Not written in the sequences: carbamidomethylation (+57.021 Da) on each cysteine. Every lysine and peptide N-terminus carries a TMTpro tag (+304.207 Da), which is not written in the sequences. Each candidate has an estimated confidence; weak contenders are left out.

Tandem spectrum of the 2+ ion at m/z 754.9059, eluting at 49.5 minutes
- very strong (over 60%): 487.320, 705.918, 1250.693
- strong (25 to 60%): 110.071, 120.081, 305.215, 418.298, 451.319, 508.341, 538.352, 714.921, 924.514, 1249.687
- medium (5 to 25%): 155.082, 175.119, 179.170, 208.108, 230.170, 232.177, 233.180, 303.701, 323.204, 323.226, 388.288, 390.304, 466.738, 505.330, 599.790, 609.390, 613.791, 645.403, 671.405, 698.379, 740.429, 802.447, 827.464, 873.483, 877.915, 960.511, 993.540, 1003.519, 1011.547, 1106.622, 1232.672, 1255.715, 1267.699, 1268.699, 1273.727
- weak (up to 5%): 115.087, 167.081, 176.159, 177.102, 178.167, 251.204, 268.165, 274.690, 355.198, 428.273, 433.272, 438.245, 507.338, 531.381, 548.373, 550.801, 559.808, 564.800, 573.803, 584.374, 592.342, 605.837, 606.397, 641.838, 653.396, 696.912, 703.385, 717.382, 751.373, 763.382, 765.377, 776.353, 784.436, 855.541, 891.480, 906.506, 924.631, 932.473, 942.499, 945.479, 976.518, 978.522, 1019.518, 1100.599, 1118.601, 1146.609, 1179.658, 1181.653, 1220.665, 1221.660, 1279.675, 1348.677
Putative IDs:
1. LS(ph)PSMASK | 0.99
Modified residues: phosphorylation on S2
Monoisotopic mass: 1507.7967 Da
Precursor error: +0.4 ppm
Matched intensity: 41%
Bonds covered: 7 of 7
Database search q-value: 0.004
Source protein: Transforming acidic coiled-coil-containing protein 3 (TACC3, Q9Y6A5)
Organism: Homo sapiens
Observed mass: 1507.797 Da
Peptide ends: one end was not made by the enzyme
Peaks accounted for:
- 451.319: y1
- 538.352: y2
- 609.390: y3
- 740.429: y4
- 827.464: y5
- 924.514: y6
- 418.298: b1
- 906.506: y6-H2O
- 993.540: y7-H3PO4
- 487.320: b2-H3PO4
- 584.374: b3-H3PO4
- 671.405: b4-H3PO4
- 751.373: b4-H2O
- 802.447: b5-H3PO4
- 873.483: b6-H3PO4
- 960.511: b7-H3PO4
- 390.304: a1
- 705.918: parent-H3PO4++
- 305.215: intact tag

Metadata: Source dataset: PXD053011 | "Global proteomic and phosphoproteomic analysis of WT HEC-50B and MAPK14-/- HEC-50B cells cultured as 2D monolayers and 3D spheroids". Biological source: Homo sapiens. The sample: strain: HEC-50B; material: cells; time: 12 days culture; extract: phosphopeptides (Fe-NTA enrichment); mixed conditions: wild type and MAPK14 knockout, 2D monolayer and 3D spheroid; fraction: 1. The protease here was trypsin. Precursors were fragmented using HCD; instrument: Orbitrap Exploris 480.